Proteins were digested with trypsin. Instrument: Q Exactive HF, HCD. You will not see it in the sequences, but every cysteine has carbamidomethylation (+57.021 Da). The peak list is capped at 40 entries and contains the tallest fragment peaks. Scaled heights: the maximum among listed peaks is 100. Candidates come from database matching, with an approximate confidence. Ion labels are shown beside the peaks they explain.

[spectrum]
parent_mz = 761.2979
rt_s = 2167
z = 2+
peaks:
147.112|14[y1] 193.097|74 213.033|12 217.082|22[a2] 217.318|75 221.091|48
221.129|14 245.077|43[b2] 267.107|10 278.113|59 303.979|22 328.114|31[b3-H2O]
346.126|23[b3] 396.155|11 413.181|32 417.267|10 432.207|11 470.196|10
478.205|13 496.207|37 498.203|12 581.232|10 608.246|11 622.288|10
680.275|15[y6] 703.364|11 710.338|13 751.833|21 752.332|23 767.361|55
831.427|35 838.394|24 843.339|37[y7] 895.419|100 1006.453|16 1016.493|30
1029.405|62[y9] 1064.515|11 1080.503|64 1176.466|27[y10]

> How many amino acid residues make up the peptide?
Peptide length = 13 residues.

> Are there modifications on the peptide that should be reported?
The answer is no.

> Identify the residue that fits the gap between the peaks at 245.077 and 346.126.
A residue mass of 101.048, that of threonine (T), matches the observed gap of 101.049.

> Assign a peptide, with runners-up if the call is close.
{"DETFGEYSDSDEK": "very high, 99%"}